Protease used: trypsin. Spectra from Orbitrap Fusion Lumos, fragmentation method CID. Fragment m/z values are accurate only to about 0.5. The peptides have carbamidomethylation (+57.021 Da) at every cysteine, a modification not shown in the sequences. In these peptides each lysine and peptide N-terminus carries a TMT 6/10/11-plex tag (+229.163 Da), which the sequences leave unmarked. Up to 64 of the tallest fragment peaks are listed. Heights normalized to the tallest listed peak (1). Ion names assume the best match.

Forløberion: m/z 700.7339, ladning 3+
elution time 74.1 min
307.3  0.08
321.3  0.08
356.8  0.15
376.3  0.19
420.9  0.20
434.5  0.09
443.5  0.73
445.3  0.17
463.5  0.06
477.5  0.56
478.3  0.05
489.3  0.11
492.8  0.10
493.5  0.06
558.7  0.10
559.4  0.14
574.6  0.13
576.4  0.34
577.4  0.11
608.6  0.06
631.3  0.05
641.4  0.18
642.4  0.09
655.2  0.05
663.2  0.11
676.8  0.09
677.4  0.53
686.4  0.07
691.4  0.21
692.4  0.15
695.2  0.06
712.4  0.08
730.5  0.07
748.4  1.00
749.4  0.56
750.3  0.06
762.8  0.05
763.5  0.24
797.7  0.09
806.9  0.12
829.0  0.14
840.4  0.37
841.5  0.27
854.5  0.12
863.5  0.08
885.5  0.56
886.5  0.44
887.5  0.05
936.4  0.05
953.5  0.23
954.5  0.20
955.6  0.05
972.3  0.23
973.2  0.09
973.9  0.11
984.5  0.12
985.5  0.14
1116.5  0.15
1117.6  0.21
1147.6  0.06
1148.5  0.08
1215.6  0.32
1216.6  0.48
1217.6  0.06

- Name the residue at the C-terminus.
  Lysine [K].

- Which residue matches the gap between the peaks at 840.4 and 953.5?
  For a gap of 113.1, the match is leucine or isoleucine (L/I), with residue mass 113.1.

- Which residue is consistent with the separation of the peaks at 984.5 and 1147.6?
  Gap 163.1: tyrosine (Y), residue mass 163.1.

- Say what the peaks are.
  y1 +K at 376.3 | y2 +L at 489.3 | y3 +S at 576.4 | y4 +D at 691.4 | y5 +G at 748.4 | y6 +H at 885.5 | y6²⁺ at 443.5 | y7 +V at 984.5 | y7²⁺ at 492.8 | y8 +Y at 1147.6 | y8²⁺ at 574.6 | y9²⁺ +I at 631.3 | b2 +SQ at 445.3 | b4 +PV at 641.4 | b4²⁺ at 321.3 | b5 +A at 712.4 | b6 +Q at 840.4 | b7 +I at 953.5 | b7²⁺ at 477.5 | b8 +Y at 1116.5 | b8²⁺ at 558.7 | b9 +V at 1215.6 | b9²⁺ at 608.6 | b10²⁺ +H at 676.8 | b12²⁺ +GD at 762.8 | b13²⁺ +S at 806.9 | b7-NH3 at 936.4 | b6²⁺ or y9³⁺ at 420.9 | y3+i at 577.4 | b4+i at 642.4 | y5+i at 749.4

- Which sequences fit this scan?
  SQPVAQIYVHGDSLK 0.99